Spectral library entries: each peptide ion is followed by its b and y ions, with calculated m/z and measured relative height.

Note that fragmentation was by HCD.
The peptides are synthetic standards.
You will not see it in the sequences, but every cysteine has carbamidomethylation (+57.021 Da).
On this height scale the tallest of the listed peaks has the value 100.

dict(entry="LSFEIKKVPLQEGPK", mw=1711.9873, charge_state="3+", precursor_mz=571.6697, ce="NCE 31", peakList=[(147.1128,7,"y1"),(201.1234,31,"b2"),(244.1656,9,"y2"),(301.1870,26,"y3"),(348.1918,2,"b3"),(384.7162,74,"y7^2"),(423.7578,2,"b7^2"),(430.2296,8,"y4"),(434.2504,5,"y8^2"),(473.2920,15,"b8^2"),(477.2344,15,"b4"),(498.2979,5,"y9^2"),(521.8184,2,"b9^2"),(558.2882,18,"y5"),(562.3453,20,"y10^2"),(578.3604,1,"b10^2"),(590.3184,4,"b5"),(618.8873,21,"y11^2"),(671.3723,14,"y6"),(683.4086,20,"y12^2"),(706.9110,2,"b12^2"),(735.4218,5,"b13^2"),(756.9429,56,"y13^2"),(768.4250,100,"y7"),(783.9481,3,"b14^2"),(800.4589,80,"y14^2"),(846.5084,7,"b7"),(867.4935,19,"y8"),(945.5768,9,"b8"),(995.5884,15,"y9"),(1123.6833,5,"y10"),(1236.7675,1,"y11")])

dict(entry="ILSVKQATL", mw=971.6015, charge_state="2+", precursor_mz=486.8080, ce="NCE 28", peakList=[(132.1019,30,"y1"),(227.1754,44,"b2"),(233.1496,10,"y2"),(314.2074,4,"b3"),(421.2607,14,"b8^2"),(432.2453,6,"y4"),(560.3402,23,"y5"),(659.4086,10,"y6"),(740.4665,10,"b7"),(746.4407,100,"y7"),(841.5142,17,"b8"),(859.5247,26,"y8")])

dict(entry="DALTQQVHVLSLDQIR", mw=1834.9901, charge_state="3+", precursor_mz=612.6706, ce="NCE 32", peakList=[(175.1190,11,"y1"),(187.0713,67,"b2"),(288.2030,3,"y2"),(300.1554,19,"b3"),(401.2031,9,"b4"),(416.2616,28,"y3"),(447.2274,4,"b8^2"),(531.2885,16,"y4"),(540.8116,26,"y9^2"),(553.3036,2,"b10^2"),(590.3458,8,"y10^2"),(644.3726,13,"y5"),(654.3751,12,"y11^2"),(718.4044,18,"y12^2"),(731.4046,56,"y6"),(768.9283,100,"y13^2"),(825.4703,28,"y14^2"),(844.4887,73,"y7"),(943.5571,36,"y8"),(992.5160,1,"b9"),(1080.6160,46,"y9"),(1179.6844,14,"y10"),(1307.7430,6,"y11")])

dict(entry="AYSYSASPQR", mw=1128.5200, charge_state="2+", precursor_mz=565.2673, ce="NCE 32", peakList=[(175.1190,6,"y1"),(235.1077,39,"b2"),(322.1397,19,"b3"),(400.2303,20,"y3"),(404.7010,1,"y7^2"),(487.2623,31,"y4"),(558.2994,36,"y5"),(645.3315,88,"y6"),(808.3948,39,"y7"),(895.4268,100,"y8"),(1058.4901,1,"y9")])

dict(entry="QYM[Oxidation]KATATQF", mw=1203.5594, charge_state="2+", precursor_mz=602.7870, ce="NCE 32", peakList=[(166.0863,100,"y1"),(292.1292,19,"b2"),(294.1448,49,"y2"),(370.1758,3,"b6^2"),(395.1925,16,"y3"),(405.6944,4,"b7^2"),(456.2182,21,"b8^2"),(457.2260,3,"y8^2"),(466.2296,4,"y4"),(520.2475,11,"b9^2"),(567.2595,11,"b4"),(638.2966,14,"b5"),(739.3444,12,"b6"),(766.4094,16,"y7"),(810.3815,12,"b7"),(911.4291,18,"b8"),(913.4448,18,"y8"),(1039.4877,4,"b9"),(1076.5081,5,"y9")])

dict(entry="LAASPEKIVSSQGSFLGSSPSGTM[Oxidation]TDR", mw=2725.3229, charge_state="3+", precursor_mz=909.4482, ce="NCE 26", peakList=[(175.1190,23,"y1"),(185.1284,33,"b2"),(256.1656,19,"b3"),(343.1976,24,"b4"),(391.1936,5,"y3"),(440.6951,32,"y8^2"),(484.2111,8,"y9^2"),(538.2290,6,"y4"),(606.3351,6,"b12^2"),(634.8459,10,"b13^2"),(678.3619,8,"b14^2"),(696.2981,13,"y6"),(751.8961,5,"b15^2"),(783.3301,14,"y7"),(808.4381,9,"b16^2"),(810.4720,13,"b8"),(822.3701,5,"y16^2"),(880.3829,100,"y8"),(909.5404,67,"b9"),(967.4149,27,"y9"),(996.5724,6,"b10"),(1054.4470,19,"y10"),(1083.6045,11,"b11"),(1111.4684,91,"y11"),(1192.5736,6,"y23^2"),(1211.6631,8,"b12"),(1224.5525,18,"y12"),(1355.7166,8,"b14"),(1502.7849,9,"b15")])

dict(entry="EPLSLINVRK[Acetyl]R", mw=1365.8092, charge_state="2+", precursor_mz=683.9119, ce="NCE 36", peakList=[(175.1190,20,"y1"),(227.1026,7,"b2"),(340.1867,1,"b3"),(345.2245,6,"y2"),(357.7221,1,"y5^2"),(414.2641,3,"y6^2"),(427.2187,3,"b4"),(470.8062,4,"y7^2"),(501.3256,1,"y3"),(514.3222,7,"y8^2"),(540.3028,1,"b5"),(570.8642,4,"y9^2"),(600.3940,2,"y4"),(619.3906,100,"y10^2"),(714.4370,4,"y5"),(827.5210,5,"y6"),(940.6050,4,"y7"),(1022.5993,2,"b9"),(1027.6371,9,"y8"),(1140.7212,1,"y9"),(1192.7048,3,"b10")])

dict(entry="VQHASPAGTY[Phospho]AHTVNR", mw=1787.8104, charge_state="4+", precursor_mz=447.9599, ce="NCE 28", peakList=[(175.1190,8,"y1"),(262.1348,5,"b5^2"),(289.1619,9,"y2"),(310.6612,24,"b6^2"),(313.6721,7,"y5^2"),(346.1797,3,"b7^2"),(347.8220,2,"y8^3"),(349.1906,5,"y6^2"),(365.1932,12,"b3"),(366.8291,3,"y9^3"),(388.2303,16,"y3"),(422.8591,33,"y11^3"),(436.2303,10,"b4"),(470.7055,21,"y7^2"),(489.2780,34,"y4"),(521.2293,24,"y8^2"),(523.2623,40,"b5"),(549.7401,100,"y9^2"),(585.2586,37,"y10^2"),(626.3369,25,"y5"),(633.7850,20,"y11^2"),(677.3010,2,"y12^2"),(697.3740,17,"y6"),(940.4037,8,"y7"),(1098.4728,3,"y9")])

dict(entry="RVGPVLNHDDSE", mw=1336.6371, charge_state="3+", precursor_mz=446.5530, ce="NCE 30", peakList=[(148.0604,53,"y1"),(235.0925,10,"y2"),(313.1983,100,"b3"),(410.2510,12,"b4"),(437.2563,21,"b8^2"),(494.7698,32,"b9^2"),(509.3195,66,"b5"),(552.2833,90,"b10^2"),(595.7993,41,"b11^2"),(622.4035,21,"b6"),(736.4464,39,"b7"),(829.3323,11,"y7")])

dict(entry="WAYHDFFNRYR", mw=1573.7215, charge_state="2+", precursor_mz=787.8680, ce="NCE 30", peakList=[(175.1190,31,"y1"),(258.1237,35,"b2"),(338.1823,16,"y2"),(421.1870,5,"b3"),(451.7352,24,"y6^2"),(509.2487,17,"y7^2"),(558.2460,21,"b4"),(577.7781,33,"y8^2"),(659.3098,50,"y9^2"),(673.2729,76,"b5"),(694.8284,21,"y10^2"),(902.4631,100,"y6"),(1017.4901,19,"y7"),(1400.6171,21,"b10")])